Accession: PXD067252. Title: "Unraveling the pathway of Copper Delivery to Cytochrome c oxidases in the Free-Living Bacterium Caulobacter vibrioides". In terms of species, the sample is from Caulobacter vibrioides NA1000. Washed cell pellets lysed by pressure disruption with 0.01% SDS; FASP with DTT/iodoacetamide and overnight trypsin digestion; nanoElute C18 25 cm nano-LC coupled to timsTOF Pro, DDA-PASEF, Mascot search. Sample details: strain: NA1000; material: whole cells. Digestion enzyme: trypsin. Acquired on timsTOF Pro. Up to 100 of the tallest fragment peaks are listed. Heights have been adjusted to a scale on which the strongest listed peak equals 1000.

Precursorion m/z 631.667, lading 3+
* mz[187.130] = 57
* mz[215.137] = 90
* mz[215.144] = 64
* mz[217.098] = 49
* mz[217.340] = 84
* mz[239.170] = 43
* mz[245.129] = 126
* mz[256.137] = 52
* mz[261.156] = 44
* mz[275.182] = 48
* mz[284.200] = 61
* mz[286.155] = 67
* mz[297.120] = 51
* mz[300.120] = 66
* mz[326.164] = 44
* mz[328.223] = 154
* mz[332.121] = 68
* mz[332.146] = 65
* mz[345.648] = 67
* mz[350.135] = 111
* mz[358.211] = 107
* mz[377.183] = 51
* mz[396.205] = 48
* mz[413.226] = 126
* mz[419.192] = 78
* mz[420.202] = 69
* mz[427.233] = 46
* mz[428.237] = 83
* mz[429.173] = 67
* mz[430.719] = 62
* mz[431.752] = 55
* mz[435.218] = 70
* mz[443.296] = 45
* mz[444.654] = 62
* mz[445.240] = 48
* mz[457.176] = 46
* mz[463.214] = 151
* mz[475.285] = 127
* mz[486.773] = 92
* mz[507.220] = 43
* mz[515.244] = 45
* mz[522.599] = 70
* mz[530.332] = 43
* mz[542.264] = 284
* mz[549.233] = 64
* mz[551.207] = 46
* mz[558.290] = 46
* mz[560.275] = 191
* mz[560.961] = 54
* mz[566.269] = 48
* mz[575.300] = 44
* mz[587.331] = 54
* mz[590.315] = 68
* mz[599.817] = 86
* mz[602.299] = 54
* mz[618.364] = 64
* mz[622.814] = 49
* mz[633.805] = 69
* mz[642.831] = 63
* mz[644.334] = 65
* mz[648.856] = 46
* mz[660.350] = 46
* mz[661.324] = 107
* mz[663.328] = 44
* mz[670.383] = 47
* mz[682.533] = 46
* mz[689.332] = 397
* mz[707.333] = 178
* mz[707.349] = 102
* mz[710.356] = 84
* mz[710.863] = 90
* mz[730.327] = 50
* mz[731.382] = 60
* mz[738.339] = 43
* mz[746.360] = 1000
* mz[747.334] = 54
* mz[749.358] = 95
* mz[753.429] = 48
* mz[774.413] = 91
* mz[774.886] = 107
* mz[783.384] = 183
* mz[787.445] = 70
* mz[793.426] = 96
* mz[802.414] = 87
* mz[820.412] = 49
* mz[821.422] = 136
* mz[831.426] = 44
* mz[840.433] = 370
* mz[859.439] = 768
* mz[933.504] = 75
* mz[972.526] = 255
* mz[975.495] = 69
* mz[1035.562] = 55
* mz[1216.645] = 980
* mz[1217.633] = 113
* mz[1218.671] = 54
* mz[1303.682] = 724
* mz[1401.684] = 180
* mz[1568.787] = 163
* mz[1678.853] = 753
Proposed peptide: TILFDSPFLLGFEHTR, 99%
Mods: none; Formula: C90H133N21O24; Monoisotopic mass: 1891.9832 Da; Intensity explained: 57%; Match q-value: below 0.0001; Protein match: Small heat shock protein (CCNA_03706, A0A0H3CE27); Position in protein: 4-19; Species: Caulobacter vibrioides; Stretches of unproven order: T1-I2, H14-R16
Fragment ions: y6 (746.360), y10 (1216.645), y7 (859.439), y14 (1678.853), y11 (1303.682), y5 (689.332), y4 (542.264), y8 (972.526), y13 2+ (783.384), y12-NH3 (1401.684), b3 (328.223), b4 (475.285), internal PF (245.129), y3 (413.226), internal FDS (350.135), internal PFL (358.211), y13-NH3 2+ (774.886), y8 2+ (486.773), b7 (774.413), b2 (215.137), y10-H2O 2+ (599.817), internal FDS-H2O (332.121), b5 (590.315), internal DSP (300.120), y3-NH3 (396.205), internal SPFL (445.240), y14-NH3 2+ (831.426)